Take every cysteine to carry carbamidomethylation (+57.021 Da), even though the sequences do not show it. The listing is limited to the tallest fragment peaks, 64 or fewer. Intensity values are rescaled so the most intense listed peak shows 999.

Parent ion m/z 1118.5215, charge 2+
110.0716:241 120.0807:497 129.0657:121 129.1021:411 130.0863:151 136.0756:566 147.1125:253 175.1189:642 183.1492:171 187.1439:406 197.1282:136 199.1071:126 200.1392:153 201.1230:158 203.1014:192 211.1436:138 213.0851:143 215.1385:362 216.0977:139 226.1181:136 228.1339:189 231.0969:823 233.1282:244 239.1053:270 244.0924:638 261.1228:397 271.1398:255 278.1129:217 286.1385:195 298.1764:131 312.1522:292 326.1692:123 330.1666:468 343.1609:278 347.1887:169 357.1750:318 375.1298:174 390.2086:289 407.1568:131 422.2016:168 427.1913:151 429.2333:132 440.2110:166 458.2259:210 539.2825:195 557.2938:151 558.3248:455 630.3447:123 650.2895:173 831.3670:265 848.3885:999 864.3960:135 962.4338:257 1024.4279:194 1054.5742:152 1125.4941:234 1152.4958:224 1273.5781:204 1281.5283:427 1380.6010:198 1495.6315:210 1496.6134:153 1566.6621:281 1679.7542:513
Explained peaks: 175.1189 is y1, 390.2086 is y3, 864.3960 is y7, 1024.4279 is y8, 1152.4958 is y9, 1281.5283 is y10, 1380.6010 is y11, 1495.6315 is y12, 1566.6621 is y13, 1679.7542 is y14, 215.1385 is b2, 330.1666 is b3, 458.2259 is b4, 557.2938 is b5, 831.3670 is y14-18^2+, 197.1282 is b2-18, 312.1522 is b3-18, 440.2110 is b4-18, 539.2825 is b5-18, 187.1439 is a2, 286.1385 is internal-ADV, 343.1609 is internal-DQV, 357.1750 is internal-IDQ
Possible identities:
  TIDQVLADVEQCCNSLSQR: tentative, 50%
  TLDQVLADVEQCCNSLSQR: tentative, 50%
Precursor neutral mass: 2235.028 Da

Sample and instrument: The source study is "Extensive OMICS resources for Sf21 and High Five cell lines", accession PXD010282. Organisms in this study: Spodoptera frugiperda and Trichoplusia ni. The digestion used trypsin. Charge deconvolution was applied to those fragments whose charge was readable.